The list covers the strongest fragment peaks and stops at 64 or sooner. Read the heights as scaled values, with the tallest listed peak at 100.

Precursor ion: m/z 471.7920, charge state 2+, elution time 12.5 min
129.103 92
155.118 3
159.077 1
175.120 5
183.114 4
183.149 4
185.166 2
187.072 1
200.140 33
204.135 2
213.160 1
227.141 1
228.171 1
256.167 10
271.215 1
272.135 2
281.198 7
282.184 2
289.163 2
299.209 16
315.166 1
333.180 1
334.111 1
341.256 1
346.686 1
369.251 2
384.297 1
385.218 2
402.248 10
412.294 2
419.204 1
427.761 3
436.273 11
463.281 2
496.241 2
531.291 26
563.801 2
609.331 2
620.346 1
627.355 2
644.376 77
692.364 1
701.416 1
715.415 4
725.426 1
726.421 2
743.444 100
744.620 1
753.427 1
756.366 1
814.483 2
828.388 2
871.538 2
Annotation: 175.120 = y1, 183.114 = b2-NH3, 185.166 = internal-VI-CO, 200.140 = b2, 213.160 = internal-VI, 228.171 = internal-KV, 271.215 = a3, 272.135 = y2-NH3, 281.198 = b3-H2O, 282.184 = b3-NH3, 289.163 = y2, 299.209 = b3, 341.256 = internal-KVI, 384.297 = a4, 385.218 = y3-NH3, 402.248 = y3, 412.294 = b4, 427.761 = y7-NH3++, 436.273 = y7++, 463.281 = precursor-NH3++, 531.291 = y4, 627.355 = y5-NH3, 644.376 = y5, 726.421 = y6-NH3, 743.444 = y6, 871.538 = y7
Peptide call: AKVIELNR (prob. 99%)
Elemental formula: C41H75N13O12; Calculated mass: 941.5658 Da; Error: +3.8 ppm; Matched intensity: 69%; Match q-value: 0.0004; Order not fixed by the main ion series: none

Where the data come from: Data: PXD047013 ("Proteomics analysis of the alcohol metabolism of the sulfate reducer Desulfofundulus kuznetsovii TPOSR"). The biological material was derived from Desulfofundulus sp. TPOSR. Sample details: strain: TPOSR (DSM 110707); genome: GCF_011393055.1; material: cells; treatment: lactate (20 mM) as electron donor; time: mid-exponential phase. Peptides were generated by digestion with trypsin. Note that the data were acquired on Orbitrap Exploris 480 with HCD fragmentation.